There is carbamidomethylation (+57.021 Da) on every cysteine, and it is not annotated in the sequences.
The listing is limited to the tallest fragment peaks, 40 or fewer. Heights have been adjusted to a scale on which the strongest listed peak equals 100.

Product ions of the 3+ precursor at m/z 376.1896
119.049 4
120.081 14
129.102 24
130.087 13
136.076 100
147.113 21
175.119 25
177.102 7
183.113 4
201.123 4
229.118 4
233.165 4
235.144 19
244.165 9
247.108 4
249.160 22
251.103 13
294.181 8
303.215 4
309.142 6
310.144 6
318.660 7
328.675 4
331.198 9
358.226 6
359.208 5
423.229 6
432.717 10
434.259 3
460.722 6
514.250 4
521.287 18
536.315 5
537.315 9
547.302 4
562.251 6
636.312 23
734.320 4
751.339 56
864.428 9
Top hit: VYLDDSMKR - very strong
Chemical formula: C48H79N13O16S
Monoisotopic mass: 1125.5488 Da
Order not shown by the fragments: none
Ions assigned: 175.119 y(1); 303.215 y(2); 434.259 y(3); 521.287 y(4); 636.312 y(5); 318.660 y(5)++; 751.339 y(6); 864.428 y(7); 432.717 y(7)++; 514.250 y(8)++; 310.144 y(5)-NH3++; 734.320 y(6)-NH3; 235.144 a(2); 201.123 int LD-CO; 229.118 int LD; 136.076 immonium Y

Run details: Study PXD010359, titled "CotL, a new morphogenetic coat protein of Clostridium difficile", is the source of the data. The material is from Clostridioides difficile 630. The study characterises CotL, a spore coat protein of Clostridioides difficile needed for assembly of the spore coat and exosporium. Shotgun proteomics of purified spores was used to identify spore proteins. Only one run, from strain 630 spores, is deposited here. The sample: strain: 630; material: spores; extract: total spore proteins, urea 8 M. Cleaved with trypsin. The spectra come from Q Exactive HF, and fragmentation was by HCD.